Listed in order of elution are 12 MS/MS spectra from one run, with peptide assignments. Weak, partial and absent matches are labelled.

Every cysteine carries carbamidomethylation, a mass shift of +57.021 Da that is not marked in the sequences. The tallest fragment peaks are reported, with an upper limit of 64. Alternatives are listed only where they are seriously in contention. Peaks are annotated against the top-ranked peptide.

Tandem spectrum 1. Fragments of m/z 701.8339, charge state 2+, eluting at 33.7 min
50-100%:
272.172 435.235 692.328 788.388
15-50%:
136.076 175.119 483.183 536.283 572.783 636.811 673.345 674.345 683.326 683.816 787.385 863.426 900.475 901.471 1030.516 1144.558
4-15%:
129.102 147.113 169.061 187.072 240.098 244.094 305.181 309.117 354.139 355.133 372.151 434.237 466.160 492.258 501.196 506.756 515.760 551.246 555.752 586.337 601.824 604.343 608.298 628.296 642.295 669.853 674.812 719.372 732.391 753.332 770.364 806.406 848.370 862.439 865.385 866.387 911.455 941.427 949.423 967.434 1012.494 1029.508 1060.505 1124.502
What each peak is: 136.076 -> imm. Y | 169.061 -> b2-H2O | 175.119 -> y1 | 187.072 -> b2 | 240.098 -> b3-H2O | 244.094 -> int. NE | 354.139 -> b4-H2O | 372.151 -> b4 | 435.235 -> y3 | 483.183 -> b5-H2O | 501.196 -> b5 | 506.756 -> y8-NH3++ | 536.283 -> y4 | 673.345 -> y5 | 674.345 -> y5 13C | 692.328 -> precursor-NH3++ | 770.364 -> y6-NH3 | 787.385 -> y6 | 788.388 -> y6 13C | 848.370 -> b8-NH3 | 865.385 -> b8 | 866.387 -> b8 13C | 900.475 -> y7 | 901.471 -> y7 13C | 1012.494 -> y8-NH3 | 1029.508 -> y8 | 1030.516 -> y8 13C
Best match: EGANEINHTPYR with an M+2 precursor
Certainty: confident, 99%
Alternative assignments: -
Cleavages seen: 8 of 11 | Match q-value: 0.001 | From protein: Protein translocase subunit SecA (secA, D8DT73) | Order not fixed by the main ion series: E1-G2, A3-N4, P10-Y11

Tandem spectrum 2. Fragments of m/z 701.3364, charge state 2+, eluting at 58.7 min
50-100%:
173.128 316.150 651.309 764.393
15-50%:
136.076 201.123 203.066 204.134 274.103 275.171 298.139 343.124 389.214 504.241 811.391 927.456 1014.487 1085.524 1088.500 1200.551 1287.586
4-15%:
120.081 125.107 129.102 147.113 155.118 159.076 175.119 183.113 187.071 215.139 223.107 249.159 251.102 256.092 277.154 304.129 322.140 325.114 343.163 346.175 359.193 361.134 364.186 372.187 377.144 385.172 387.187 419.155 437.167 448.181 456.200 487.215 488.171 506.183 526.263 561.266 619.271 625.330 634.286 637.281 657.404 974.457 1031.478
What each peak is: 120.081 -> imm. F | 129.102 -> y1-H2O | 136.076 -> imm. Y | 147.113 -> y1 | 159.076 -> int. AS | 173.128 -> a2 | 183.113 -> b2-H2O | 187.071 -> int. DA | 201.123 -> b2 | 203.066 -> int. SD | 204.134 -> y2 | 223.107 -> int. SY-CO | 249.159 -> int. YI-CO | 251.102 -> int. SY | 256.092 -> int. SDA-H2O | 274.103 -> int. SDA | 275.171 -> y3 | 277.154 -> int. YI | 298.139 -> b3-H2O | 304.129 -> int. ASY-H2O | 316.150 -> b3 | 322.140 -> int. ASY | 346.175 -> int. SYI-H2O | 359.193 -> a4 | 361.134 -> int. SDAS | 364.186 -> int. SYI | 372.187 -> y4-NH3 | 377.144 -> int. FDN | 387.187 -> b4 | 389.214 -> y4 | 437.167 -> int. DASY | 448.181 -> int. FDNA | 487.215 -> y5-NH3 | 504.241 -> y5 | 619.271 -> b6-H2O | 634.286 -> y6-NH3 | 637.281 -> b6 | 651.309 -> y6 | 764.393 -> y7 | 927.456 -> y8 | 1014.487 -> y9 | 1085.524 -> y10 | 1200.551 -> y11 | 1287.586 -> y12
Best match: LSDASYIFDNAGK with an M+1 precursor
Certainty: confident, 99%
Alternative assignments: -
Cleavages seen: 12 of 12 | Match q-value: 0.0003 | From protein: Putative lipoprotein (PBR_1848, D8DUU5) | Order not fixed by the main ion series: none

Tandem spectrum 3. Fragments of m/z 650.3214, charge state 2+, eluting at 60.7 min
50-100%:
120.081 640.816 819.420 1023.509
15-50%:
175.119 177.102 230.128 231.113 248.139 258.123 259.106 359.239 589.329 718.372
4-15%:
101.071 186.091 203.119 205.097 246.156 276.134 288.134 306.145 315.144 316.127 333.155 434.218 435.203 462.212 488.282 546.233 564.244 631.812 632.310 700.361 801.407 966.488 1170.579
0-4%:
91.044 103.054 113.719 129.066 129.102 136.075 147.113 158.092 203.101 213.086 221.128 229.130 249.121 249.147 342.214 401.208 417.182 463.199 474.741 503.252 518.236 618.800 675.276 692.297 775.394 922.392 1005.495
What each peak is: 101.071 -> a1 | 120.081 -> imm. F | 158.092 -> y1-NH3 | 175.119 -> y1 | 177.102 -> int. FG-CO | 205.097 -> int. FG | 221.128 -> int. FT-CO | 229.130 -> y2-NH3 | 231.113 -> int. FT-H2O | 246.156 -> y2 | 248.139 -> a2 | 249.121 -> int. FT | 258.123 -> b2-H2O | 259.106 -> b2-NH3 | 276.134 -> b2 | 288.134 -> int. GFT-H2O | 306.145 -> int. GFT | 315.144 -> b3-H2O | 316.127 -> b3-NH3 | 333.155 -> b3 | 342.214 -> y3-NH3 | 359.239 -> y3 | 401.208 -> y7-H2O++ | 462.212 -> b4-H2O | 463.199 -> b4-NH3 | 474.741 -> y8-H2O++ | 488.282 -> y4 | 503.252 -> y9-H2O++ | 564.244 -> b5-NH3 | 589.329 -> y5 | 640.816 -> precursor-H2O++ | 692.297 -> b6-H2O | 700.361 -> y6-H2O | 718.372 -> y6 | 801.407 -> y7-H2O | 819.420 -> y7 | 922.392 -> b8-H2O | 966.488 -> y8 | 1005.495 -> y9-H2O | 1023.509 -> y9 | 1170.579 -> y10
Best match: QFGFTETELAR with an M+1 precursor
Certainty: confident, 99%
Alternative assignments: -
Cleavages seen: 10 of 10 | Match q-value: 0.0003 | From protein: Peptidase, M16 family (PBR_1208, D8DZ96) | Order not fixed by the main ion series: none

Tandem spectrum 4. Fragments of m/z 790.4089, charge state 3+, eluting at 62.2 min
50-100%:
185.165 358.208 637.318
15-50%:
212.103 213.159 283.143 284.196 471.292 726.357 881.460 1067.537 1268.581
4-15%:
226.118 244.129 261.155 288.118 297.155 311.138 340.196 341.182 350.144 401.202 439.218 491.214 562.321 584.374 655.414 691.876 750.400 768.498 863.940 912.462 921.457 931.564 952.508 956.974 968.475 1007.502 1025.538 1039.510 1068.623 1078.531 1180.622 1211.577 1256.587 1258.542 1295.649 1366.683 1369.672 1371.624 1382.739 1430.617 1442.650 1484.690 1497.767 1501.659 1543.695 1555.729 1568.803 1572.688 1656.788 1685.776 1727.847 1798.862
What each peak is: 185.165 -> a2 | 212.103 -> int. PN | 213.159 -> b2 | 244.129 -> y2-NH3 | 261.155 -> y2 | 284.196 -> b3 | 288.118 -> int. TAD | 340.196 -> y3-H2O | 341.182 -> y3-NH3 | 358.208 -> y3 | 471.292 -> y4 | 584.374 -> y5 | 655.414 -> y6 | 691.876 -> y12++ | 768.498 -> y7 | 863.940 -> y16++ | 921.457 -> y17++ | 931.564 -> y8 | 956.974 -> y18++ | 968.475 -> b11-H2O | 1007.502 -> y19++ | 1068.623 -> y9 | 1078.531 -> y21++ | 1382.739 -> y12 | 1497.767 -> y13 | 1568.803 -> y14
Best match: IVAATADGTADGEQHYLAILPNK with an M+1 precursor
Certainty: confident, 99%
Alternative assignments: -
Cleavages seen: 17 of 22 | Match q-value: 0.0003 | From protein: Alpha-2-macroglobulin family N-region (PBR_0909, D8DVA9) | Order not fixed by the main ion series: I1-V2, G8-T9, G12-Q14, N22-K23

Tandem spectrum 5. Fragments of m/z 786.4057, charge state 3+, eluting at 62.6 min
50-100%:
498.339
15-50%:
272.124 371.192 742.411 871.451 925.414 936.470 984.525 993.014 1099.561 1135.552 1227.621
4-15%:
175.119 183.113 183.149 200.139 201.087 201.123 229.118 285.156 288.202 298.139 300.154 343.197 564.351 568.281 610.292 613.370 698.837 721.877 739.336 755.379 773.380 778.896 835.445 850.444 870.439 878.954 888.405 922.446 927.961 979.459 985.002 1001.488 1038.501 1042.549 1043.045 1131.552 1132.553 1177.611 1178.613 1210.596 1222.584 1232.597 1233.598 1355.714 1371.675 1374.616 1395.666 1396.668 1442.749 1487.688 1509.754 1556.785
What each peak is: 175.119 -> y1 | 183.113 -> int. SL-H2O | 201.087 -> int. AE | 201.123 -> int. SL | 229.118 -> int. EV | 272.124 -> b3 | 288.202 -> y2 | 300.154 -> int. AEV | 343.197 -> a4 | 371.192 -> b4 | 498.339 -> y4 | 613.370 -> y5 | 721.877 -> y12++ | 742.411 -> y6 | 778.896 -> y13++ | 835.445 -> y14++ | 870.439 -> y15-NH3++ | 871.451 -> y7 | 878.954 -> y15++ | 927.961 -> y16-NH3++ | 936.470 -> y16++ | 993.014 -> y17++ | 1042.549 -> y18++ | 1043.045 -> y18++ 13C | 1099.561 -> y9 | 1210.596 -> y10-NH3 | 1227.621 -> y10 | 1355.714 -> y11 | 1371.675 -> b13 | 1442.749 -> y12 | 1556.785 -> y13
Best match: AAEVIDSLNSKQDIEEDPIIR with an M+2 precursor
Certainty: confident, 99%
Alternative assignments: -
Cleavages seen: 17 of 20 | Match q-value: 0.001 | From protein: Uncharacterized protein (PBR_2493, D8DZD3) | Order not fixed by the main ion series: A1-E3, P18-I19

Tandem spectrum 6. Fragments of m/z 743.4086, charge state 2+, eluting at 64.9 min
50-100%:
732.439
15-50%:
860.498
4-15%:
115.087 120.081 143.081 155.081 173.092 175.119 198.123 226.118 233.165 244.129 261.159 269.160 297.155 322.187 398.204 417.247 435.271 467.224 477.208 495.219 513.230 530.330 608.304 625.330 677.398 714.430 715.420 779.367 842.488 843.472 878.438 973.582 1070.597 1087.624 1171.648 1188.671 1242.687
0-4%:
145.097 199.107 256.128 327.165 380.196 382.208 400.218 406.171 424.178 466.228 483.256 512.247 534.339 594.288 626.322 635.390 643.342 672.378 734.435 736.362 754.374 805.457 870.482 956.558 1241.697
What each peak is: none
Best match: not identified

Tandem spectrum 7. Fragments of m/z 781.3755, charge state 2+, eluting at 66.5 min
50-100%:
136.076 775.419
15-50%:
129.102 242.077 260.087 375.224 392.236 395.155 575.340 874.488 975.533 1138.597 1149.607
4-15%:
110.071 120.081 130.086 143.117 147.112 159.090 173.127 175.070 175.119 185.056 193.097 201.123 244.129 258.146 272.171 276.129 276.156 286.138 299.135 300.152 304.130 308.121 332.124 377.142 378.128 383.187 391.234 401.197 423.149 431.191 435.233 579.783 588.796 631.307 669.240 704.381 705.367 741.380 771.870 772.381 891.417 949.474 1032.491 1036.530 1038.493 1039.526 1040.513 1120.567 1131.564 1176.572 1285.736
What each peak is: 129.102 -> y1-H2O | 130.086 -> y1-NH3 | 136.076 -> imm. Y | 147.112 -> y1 | 173.127 -> int. TV-CO | 175.070 -> a2 | 185.056 -> b2-H2O | 201.123 -> int. TV | 242.077 -> b3-H2O | 258.146 -> y2-H2O | 260.087 -> b3 | 276.156 -> y2 | 308.121 -> int. SGY | 375.224 -> y3 | 395.155 -> a4 | 423.149 -> b4 | 575.340 -> y5 | 704.381 -> y6 | 771.870 -> precursor-H2O++ | 775.419 -> y7 | 874.488 -> y8 | 975.533 -> y9 | 1138.597 -> y10
Best match: DSGYYTVAESIVEK with an M+1 precursor
Certainty: confident, 99%
Alternative assignments: -
Cleavages seen: 10 of 13 | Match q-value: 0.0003 | From protein: Dipeptidyl-peptidase (PBR_0035, D8DXK2) | Order not fixed by the main ion series: D1-G3, S10-I11

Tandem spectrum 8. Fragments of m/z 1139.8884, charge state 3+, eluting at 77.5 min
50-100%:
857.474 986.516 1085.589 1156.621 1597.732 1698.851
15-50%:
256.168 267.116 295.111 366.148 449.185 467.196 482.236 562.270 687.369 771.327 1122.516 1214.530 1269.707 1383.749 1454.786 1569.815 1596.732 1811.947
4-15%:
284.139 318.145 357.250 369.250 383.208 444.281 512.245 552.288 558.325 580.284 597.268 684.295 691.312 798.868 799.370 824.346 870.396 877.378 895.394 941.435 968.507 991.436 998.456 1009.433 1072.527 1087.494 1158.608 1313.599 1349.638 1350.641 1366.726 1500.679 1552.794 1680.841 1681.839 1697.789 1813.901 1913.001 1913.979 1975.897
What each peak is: 256.168 -> b3 | 369.250 -> b4 | 482.236 -> y4 | 597.268 -> y5 | 684.295 -> y6 | 771.327 -> y7 | 798.868 -> y15++ | 799.370 -> y15++ 13C | 870.396 -> y8 | 941.435 -> y9 | 998.456 -> y10 | 1214.530 -> y12 | 1313.599 -> y13 | 1596.732 -> y15 | 1597.732 -> y15 13C | 1697.789 -> y16
Best match: AALLPSLSASTSQNVNYTPWVESGAVSSDGYSR with an M+3 precursor
Certainty: leaning, 80%
Alternative assignments: -

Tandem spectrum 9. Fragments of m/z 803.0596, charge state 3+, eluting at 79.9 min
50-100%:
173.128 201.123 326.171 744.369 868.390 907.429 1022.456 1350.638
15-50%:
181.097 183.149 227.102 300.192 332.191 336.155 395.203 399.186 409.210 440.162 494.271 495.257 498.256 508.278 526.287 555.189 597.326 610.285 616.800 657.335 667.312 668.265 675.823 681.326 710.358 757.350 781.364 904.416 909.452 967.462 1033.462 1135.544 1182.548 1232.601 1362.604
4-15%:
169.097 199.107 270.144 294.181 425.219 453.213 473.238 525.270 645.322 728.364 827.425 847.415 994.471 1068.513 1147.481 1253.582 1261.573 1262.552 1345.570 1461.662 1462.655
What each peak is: 173.128 -> a2 | 201.123 -> b2 | 270.144 -> int. PAT | 300.192 -> b3 | 332.191 -> y3 | 399.186 -> int. PATE | 495.257 -> y4 | 498.256 -> int. PATEV | 597.326 -> int. PATEVV | 610.285 -> y5 | 757.350 -> y6 | 827.425 -> b8-H2O | 904.416 -> y7 | 1033.462 -> y8 | 1345.570 -> y11-NH3 | 1362.604 -> y11 | 1461.662 -> y12 | 1462.655 -> y12 13C
Best match: TVVFPATEVVTNNEFFDYNAK with an M+2 precursor
Certainty: fairly confident, 95%
Alternative assignments: -
Cleavages seen: 10 of 20 | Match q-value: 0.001 | From protein: D-alanine--D-alanine ligase (ddl, D8DU60) | Order not fixed by the main ion series: T1-V2, F4-V9, T11-N13, N19-K21

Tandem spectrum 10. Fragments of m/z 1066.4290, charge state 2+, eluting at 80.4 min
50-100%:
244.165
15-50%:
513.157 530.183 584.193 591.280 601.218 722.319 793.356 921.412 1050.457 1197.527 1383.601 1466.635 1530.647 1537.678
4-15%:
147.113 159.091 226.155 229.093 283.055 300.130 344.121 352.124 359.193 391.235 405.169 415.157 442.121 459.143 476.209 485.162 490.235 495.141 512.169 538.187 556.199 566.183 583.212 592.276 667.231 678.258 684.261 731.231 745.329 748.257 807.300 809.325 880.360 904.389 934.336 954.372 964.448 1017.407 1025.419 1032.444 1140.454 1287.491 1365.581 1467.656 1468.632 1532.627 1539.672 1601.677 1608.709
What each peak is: 147.113 -> y1 | 159.091 -> imm. W | 226.155 -> y2-H2O | 229.093 -> int. GGN | 244.165 -> y2 | 300.130 -> int. GGNA | 344.121 -> int. DGGN | 359.193 -> y3 | 442.121 -> b5-NH3 | 459.143 -> b5 | 490.235 -> y4 | 512.169 -> b6-H2O | 513.157 -> b6-NH3 | 530.183 -> b6 | 583.212 -> b7-H2O | 584.193 -> b7-NH3 | 591.280 -> y5 | 601.218 -> b7 | 684.261 -> b8-CH4SO | 722.319 -> y6 | 731.231 -> b8-NH3 | 748.257 -> b8 | 793.356 -> y7 | 904.389 -> y8-NH3 | 921.412 -> y8 | 934.336 -> b9 | 1017.407 -> b10-CH4SO | 1032.444 -> y9-H2O | 1050.457 -> y9 | 1197.527 -> y10 | 1365.581 -> y11-H2O | 1383.601 -> y11 | 1466.635 -> y12-CH4SO | 1530.647 -> y12 | 1537.678 -> y13-CH4SO | 1601.677 -> y13 | 1608.709 -> y14-CH4SO
Best match: DDGGNAAM(+15.99)WFEQAMTMDPK with an M+1 precursor
Certainty: confident, 99%
Alternative assignments: -
Cleavages seen: 14 of 18 | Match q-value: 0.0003 | From protein: TPR domain protein (PBR_1107, D8E017) | Order not fixed by the main ion series: D1-N5

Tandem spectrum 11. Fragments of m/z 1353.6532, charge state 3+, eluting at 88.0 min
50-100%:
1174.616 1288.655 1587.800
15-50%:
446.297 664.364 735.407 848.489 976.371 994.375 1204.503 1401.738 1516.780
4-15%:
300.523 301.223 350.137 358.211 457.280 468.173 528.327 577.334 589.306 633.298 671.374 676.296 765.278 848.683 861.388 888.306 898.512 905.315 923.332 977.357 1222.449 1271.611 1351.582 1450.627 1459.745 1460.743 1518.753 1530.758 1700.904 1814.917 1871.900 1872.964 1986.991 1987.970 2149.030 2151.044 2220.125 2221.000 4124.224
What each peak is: 350.137 -> b3 | 446.297 -> y4 | 577.334 -> y5 | 664.364 -> y6 | 735.407 -> y7 | 765.278 -> b7 | 848.489 -> y8 | 905.315 -> b9-H2O | 923.332 -> b9 | 976.371 -> b10-H2O | 977.357 -> b10-NH3 | 994.375 -> b10 | 1174.616 -> y11 | 1271.611 -> y12-NH3 | 1288.655 -> y12 | 1401.738 -> y13 | 1516.780 -> y14 | 1587.800 -> y15 | 1700.904 -> y16 | 1814.917 -> y17 | 2149.030 -> y20 | 2220.125 -> y21
Best match: YDAEGNDASAP(+15.99)LFVVDGVAYNGNIADINPNDIASMSVLK with an M+3 precursor
Certainty: fairly confident, 90%
Alternative assignments: -
Cleavages seen: 18 of 38 | From protein: Putative RagA protein (PBR_0001, D8DXH1) | Order not fixed by the main ion series: Y1-A3, E4-D7, A8-S9, P11-V18, Y20-G22, P29-D31, S36-K39

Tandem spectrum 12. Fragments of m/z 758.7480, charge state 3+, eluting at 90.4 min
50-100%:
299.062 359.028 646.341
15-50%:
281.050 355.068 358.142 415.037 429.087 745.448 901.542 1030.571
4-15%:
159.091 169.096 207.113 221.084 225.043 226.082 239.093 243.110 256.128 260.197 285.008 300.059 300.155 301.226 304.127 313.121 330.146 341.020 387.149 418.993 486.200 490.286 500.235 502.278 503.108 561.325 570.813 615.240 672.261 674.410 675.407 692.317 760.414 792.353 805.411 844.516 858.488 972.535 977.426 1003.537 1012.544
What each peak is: 207.113 -> a2 | 260.197 -> y2 | 304.127 -> b3-H2O | 646.341 -> y6 | 692.317 -> b7 | 805.411 -> b8 | 858.488 -> y8 | 972.535 -> y9 | 1003.537 -> b10
Best match: YASVGDVIVVAVQNVIPSSDLK with an M+1 precursor
Certainty: leaning, 75%
Alternative assignments: YASVGDVIVVAVQ(+0.98)NVIPSSDLK [doubtful, 10%]
The 1 Da shift has two readings: isotope or deamidation.
From protein: Large ribosomal subunit protein uL14 (rplN, D8E051)

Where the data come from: The origin of the sample is Segatella baroniae B14. Prevotella bryantii B14 was grown anaerobically with or without monensin (ethanol vehicle control) and sampled over 72 h for label-free proteomics. The design compares monensin-treated and control cultures across time points, with triplicate cultures. Conditions of this sample: strain: B14; material: cells; medium: M2-B. Digestion was done with trypsin. For these measurements the instrument was Q Exactive HF and fragmentation was done by HCD.